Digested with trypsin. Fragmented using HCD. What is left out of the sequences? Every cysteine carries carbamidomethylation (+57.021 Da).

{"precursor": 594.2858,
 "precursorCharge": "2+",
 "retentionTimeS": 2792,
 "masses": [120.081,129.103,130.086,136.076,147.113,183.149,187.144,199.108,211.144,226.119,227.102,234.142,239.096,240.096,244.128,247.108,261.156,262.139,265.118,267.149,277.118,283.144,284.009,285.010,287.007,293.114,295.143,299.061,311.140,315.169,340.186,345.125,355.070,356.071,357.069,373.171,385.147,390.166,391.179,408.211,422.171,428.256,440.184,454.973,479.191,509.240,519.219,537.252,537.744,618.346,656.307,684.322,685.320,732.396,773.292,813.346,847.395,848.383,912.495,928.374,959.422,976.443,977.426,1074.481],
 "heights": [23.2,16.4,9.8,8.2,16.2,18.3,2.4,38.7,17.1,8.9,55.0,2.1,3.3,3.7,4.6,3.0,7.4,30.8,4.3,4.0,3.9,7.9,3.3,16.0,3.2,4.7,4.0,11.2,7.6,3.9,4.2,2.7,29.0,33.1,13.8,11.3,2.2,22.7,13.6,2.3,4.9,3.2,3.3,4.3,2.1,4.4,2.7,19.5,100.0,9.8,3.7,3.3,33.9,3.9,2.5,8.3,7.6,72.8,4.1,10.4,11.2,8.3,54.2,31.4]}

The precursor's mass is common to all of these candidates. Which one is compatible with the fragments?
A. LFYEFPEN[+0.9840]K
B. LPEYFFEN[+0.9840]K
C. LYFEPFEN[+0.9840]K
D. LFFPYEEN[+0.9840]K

B fits best. How many b and y ions match? 6 for A, 10 for B, 5 for C and 6 for D.

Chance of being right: 0.99
Identified fragments: 537.74 [y8(2+)], 848.38 [y6], 227.10 [internal PE], 977.43 [y7], 199.11 [internal PE-28], 685.32 [y5], 1074.48 [y8], 262.14 [y2], 120.08 [Imm-F], 390.17 [internal PEY], 183.15 [a2], 211.14 [b2], 129.10 [y1-18], 147.11 [y1], 391.18 [y3], 373.17 [y3-18], 959.42 [y7-18], 130.09 [y1-17], 813.35 [internal PEYFFE], 136.08 [Imm-Y], 283.14 [internal YF-28], 311.14 [internal YF], 422.17 [internal EYF-18], 293.11 [internal EY], 244.13 [y2-18], 265.12 [internal EY-28], 340.19 [b3], 267.15 [internal FF-28], 295.14 [internal FF], 277.12 [internal FE], 440.18 [internal EYF]